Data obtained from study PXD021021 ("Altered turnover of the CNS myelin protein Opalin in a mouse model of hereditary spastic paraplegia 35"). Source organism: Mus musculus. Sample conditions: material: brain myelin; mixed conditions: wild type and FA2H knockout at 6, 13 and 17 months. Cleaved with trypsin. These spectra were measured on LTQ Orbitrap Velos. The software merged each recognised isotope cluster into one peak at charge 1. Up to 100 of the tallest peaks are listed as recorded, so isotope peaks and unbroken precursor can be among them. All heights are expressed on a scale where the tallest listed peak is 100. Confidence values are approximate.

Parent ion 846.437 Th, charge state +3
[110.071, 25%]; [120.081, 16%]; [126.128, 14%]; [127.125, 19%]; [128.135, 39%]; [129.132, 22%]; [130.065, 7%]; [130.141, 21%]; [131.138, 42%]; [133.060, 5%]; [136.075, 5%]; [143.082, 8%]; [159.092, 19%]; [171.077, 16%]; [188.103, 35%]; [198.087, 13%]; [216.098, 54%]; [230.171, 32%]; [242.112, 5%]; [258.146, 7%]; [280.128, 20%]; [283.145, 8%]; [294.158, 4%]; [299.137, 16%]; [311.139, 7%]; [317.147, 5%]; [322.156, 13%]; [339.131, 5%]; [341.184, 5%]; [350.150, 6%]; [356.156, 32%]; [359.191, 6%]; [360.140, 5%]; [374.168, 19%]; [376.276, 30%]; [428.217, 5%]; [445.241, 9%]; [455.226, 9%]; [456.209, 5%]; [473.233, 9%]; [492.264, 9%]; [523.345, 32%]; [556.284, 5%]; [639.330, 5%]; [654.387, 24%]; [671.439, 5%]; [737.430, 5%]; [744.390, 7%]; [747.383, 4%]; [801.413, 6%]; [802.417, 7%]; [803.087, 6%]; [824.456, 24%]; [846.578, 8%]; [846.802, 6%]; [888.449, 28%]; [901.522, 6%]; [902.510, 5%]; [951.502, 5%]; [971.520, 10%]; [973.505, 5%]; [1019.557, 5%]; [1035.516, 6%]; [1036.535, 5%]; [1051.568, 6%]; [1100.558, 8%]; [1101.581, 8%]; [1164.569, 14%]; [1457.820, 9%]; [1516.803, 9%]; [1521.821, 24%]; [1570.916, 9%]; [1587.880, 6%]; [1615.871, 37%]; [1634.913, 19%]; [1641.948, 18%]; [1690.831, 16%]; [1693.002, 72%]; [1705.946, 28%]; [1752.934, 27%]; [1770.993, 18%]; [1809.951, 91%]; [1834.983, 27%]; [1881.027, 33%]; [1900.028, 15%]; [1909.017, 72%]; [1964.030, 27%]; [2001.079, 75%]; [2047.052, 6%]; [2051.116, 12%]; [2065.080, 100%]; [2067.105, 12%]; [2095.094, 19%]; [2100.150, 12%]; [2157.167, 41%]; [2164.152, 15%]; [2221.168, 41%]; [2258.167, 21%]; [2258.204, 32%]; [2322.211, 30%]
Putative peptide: NTTGVTEEALK[TMT6plex]EFSM[Oxidation]MFK[TMT6plex], 0.98
Modifications: a TMT 6/10/11-plex tag on K11, oxidation on M15 and a TMT 6/10/11-plex tag on K18
Molecular formula: C106[13C]8H183N23[15N]2O35S2
Monoisotopic mass: 2536.2959 Da
Explained intensity: 62%
Residues whose order the peaks leave open: N1-T2
Peak labels:
- immonium F, 120.081
- reporter ion, 126.128
- reporter ion, 127.125
- reporter ion, 128.135
- reporter ion, 129.132
- reporter ion, 130.141
- reporter ion, 131.138
- a2, 188.103
- b2-H2O, 198.087
- b2, 216.098
- intact tag, 230.171
- int(TGV), 258.146
- b3-H2O, 299.137
- b3, 317.147
- b4-H2O, 356.156
- int(TTGV), 359.191
- int(TEE), 360.140
- b4, 374.168
- y1, 376.276
- a5, 445.241
- b5-H2O, 455.226
- b5-NH3, 456.209
- b5, 473.233
- y2, 523.345
- y3, 654.387
- y4, 801.413
- y5-CH4SO, 824.456
- y5, 888.449
- y6-CH4SO, 971.520
- y12-H2O²⁺, 973.505
- y6, 1035.516
- y7, 1164.569
- y8-CH4SO, 1457.820
- y8, 1521.821
- y9-CH4SO, 1570.916
- y9, 1634.913
- y10-CH4SO, 1641.948
- y10, 1705.946
- y11-CH4SO, 1770.993
- y11, 1834.983
- y12-CH4SO, 1900.028
- y12, 1964.030
- y13-CH4SO, 2001.079
- y13-H2O, 2047.052
- y13, 2065.080
- y14-CH4SO, 2100.150
- y15-CH4SO, 2157.167
- y14, 2164.152
- y15, 2221.168
- y16-CH4SO, 2258.204
- y16, 2322.211